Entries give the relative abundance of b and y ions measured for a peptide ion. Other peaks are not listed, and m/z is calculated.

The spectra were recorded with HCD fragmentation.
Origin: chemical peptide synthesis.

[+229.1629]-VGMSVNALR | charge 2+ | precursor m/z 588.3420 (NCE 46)
175.12 , 100 y1
288.20 , 10 y2
329.24 , 26 b1
359.24 , 9 y3
386.26 , 35 b2
473.28 , 7 y4
517.30 , 47 b3
572.35 , 5 y5
604.33 , 84 b4
659.38 , 6 y6
703.40 , 31 b5
790.42 , 4 y7
817.44 , 39 b6
847.45 , 16 y8
888.48 , 4 b7

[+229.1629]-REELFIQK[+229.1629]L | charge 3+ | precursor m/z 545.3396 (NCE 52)
132.10 , 3 y1
193.64 , 17 b1²⁺
258.16 , 22 b2²⁺
322.68 , 100 b3²⁺
379.22 , 17 b4²⁺
386.27 , 25 b1
452.76 , 9 b5²⁺
489.36 , 28 y2
509.30 , 3 b6²⁺
515.31 , 11 b2
573.33 , 2 b7²⁺
617.42 , 16 y3
644.36 , 38 b3
757.44 , 17 b4
904.51 , 11 b5
1017.59 , 3 b6
1145.65 , 2 b7

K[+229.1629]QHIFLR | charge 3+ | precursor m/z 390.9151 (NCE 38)
175.12 , 100 y1
288.20 , 14 y2
312.19 , 13 b3²⁺
343.21 , 10 y5²⁺
435.27 , 67 y3
442.27 , 14 b5²⁺
486.32 , 66 b2
548.36 , 68 y4
623.38 , 4 b3
685.41 , 19 y5

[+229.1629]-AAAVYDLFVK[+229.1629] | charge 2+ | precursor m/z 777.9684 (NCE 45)
301.21 , 71 b1
372.24 , 70 b2
376.28 , 49 y1
443.28 , 100 b3
475.34 , 18 y2
542.35 , 50 b4
622.41 , 12 y3
705.41 , 8 b5
735.50 , 11 y4
820.44 , 64 b6
933.52 , 10 b7

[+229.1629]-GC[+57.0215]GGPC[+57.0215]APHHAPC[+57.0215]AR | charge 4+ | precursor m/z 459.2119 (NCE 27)
175.12 , 2 y1
246.16 , 1 y2
252.12 , 6 y4²⁺
287.19 , 2 b1
315.82 , 5 y8³⁺
356.17 , 14 y6²⁺
406.19 , 2 y3
420.86 , 3 b10³⁺
424.70 , 28 y7²⁺
425.19 , 70 y11³⁺
444.20 , 6 y12³⁺
444.54 , 5 b11³⁺
447.22 , 18 b2
473.23 , 44 y8²⁺
503.24 , 36 y4
504.24 , 37 b3
508.75 , 24 y9²⁺
561.27 , 100 b4
574.28 , 22 y5
588.76 , 52 y10²⁺
630.78 , 4 b10²⁺
637.29 , 75 y11²⁺
665.80 , 6 y12²⁺
666.30 , 7 b11²⁺
694.31 , 4 y13²⁺
711.34 , 25 y6
818.35 , 3 b6
848.39 , 3 y7
889.39 , 2 b7
945.45 , 6 y8
1016.48 , 1 y9

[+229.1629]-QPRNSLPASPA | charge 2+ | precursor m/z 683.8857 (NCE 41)
187.11 , 100 y2
274.14 , 15 y3
358.23 , 35 b1
406.73 , 17 b5²⁺
442.23 , 4 y5
463.27 , 14 b6²⁺
511.80 , 28 b7²⁺
547.32 , 18 b8²⁺
590.84 , 10 b9²⁺
611.38 , 4 b3
639.36 , 2 b10²⁺
725.43 , 3 b4
812.46 , 13 b5
925.54 , 17 b6
1009.54 , 16 y10
1022.59 , 3 b7
1093.63 , 11 b8
1180.66 , 10 b9

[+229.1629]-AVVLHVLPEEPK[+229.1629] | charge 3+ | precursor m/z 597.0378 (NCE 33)
237.17 , 1 y2²⁺
375.25 , 100 b5²⁺
376.28 , 2 y1
400.28 , 2 b2
414.74 , 13 y5²⁺
424.78 , 41 b6²⁺
471.28 , 3 y6²⁺
473.33 , 31 y2
481.32 , 9 b7²⁺
499.34 , 7 b3
602.37 , 7 y3
612.43 , 39 b4
658.89 , 1 b10²⁺
731.41 , 4 y4
749.49 , 9 b5
828.47 , 44 y5
848.56 , 4 b6
941.55 , 7 y6
961.64 , 3 b7

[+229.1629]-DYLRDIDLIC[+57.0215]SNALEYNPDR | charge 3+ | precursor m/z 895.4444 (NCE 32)
175.12 , 37 y1
345.20 , 11 b1
387.20 , 11 y3
389.23 , 3 b4²⁺
446.74 , 21 b5²⁺
501.24 , 6 y4
503.28 , 3 b6²⁺
508.26 , 2 b2
560.80 , 100 b7²⁺
617.34 , 16 b8²⁺
621.34 , 3 b3
664.30 , 18 y5
673.88 , 18 b9²⁺
753.89 , 10 b10²⁺
793.35 , 13 y6
797.41 , 5 b11²⁺
854.43 , 19 b12²⁺
889.95 , 15 b13²⁺
892.47 , 2 b5
906.43 , 13 y7
946.49 , 6 b14²⁺
977.47 , 6 y8
1011.01 , 13 b15²⁺
1091.51 , 6 y9
1092.55 , 6 b16²⁺
1120.58 , 5 b7
1149.57 , 5 b17²⁺
1178.54 , 8 y10
1233.67 , 3 b8
1255.61 , 5 b19²⁺
1338.57 , 8 y11
1346.75 , 3 b9
1451.66 , 2 y12
1564.74 , 6 y13

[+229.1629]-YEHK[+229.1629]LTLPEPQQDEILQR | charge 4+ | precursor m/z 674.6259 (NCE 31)
175.12 , 5 y1
303.18 , 5 y2
330.17 , 1 b3²⁺
339.54 , 4 b4³⁺
377.23 , 4 b5³⁺
393.23 , 1 b1
410.91 , 8 b6³⁺
416.26 , 11 y3
448.61 , 7 b7³⁺
451.24 , 1 y7²⁺
480.96 , 3 b8³⁺
508.80 , 6 b4²⁺
522.28 , 3 b2
523.97 , 15 b9³⁺
529.35 , 10 y4
556.32 , 6 b10³⁺
563.80 , 42 y9²⁺
565.34 , 8 b5²⁺
599.01 , 4 b11³⁺
615.87 , 25 b6²⁺
641.70 , 2 b12³⁺
658.39 , 22 y5
672.41 , 71 b7²⁺
676.84 , 2 y11²⁺
680.04 , 3 b13³⁺
720.93 , 4 b8²⁺
723.05 , 2 b14³⁺
773.42 , 27 y6
785.46 , 100 b9²⁺
833.98 , 2 b10²⁺
898.01 , 10 b11²⁺
901.47 , 35 y7
1029.53 , 7 y8
1084.08 , 1 b14²⁺
1126.59 , 18 y9
1255.63 , 1 y10
1343.81 , 1 b7
1352.68 , 3 y11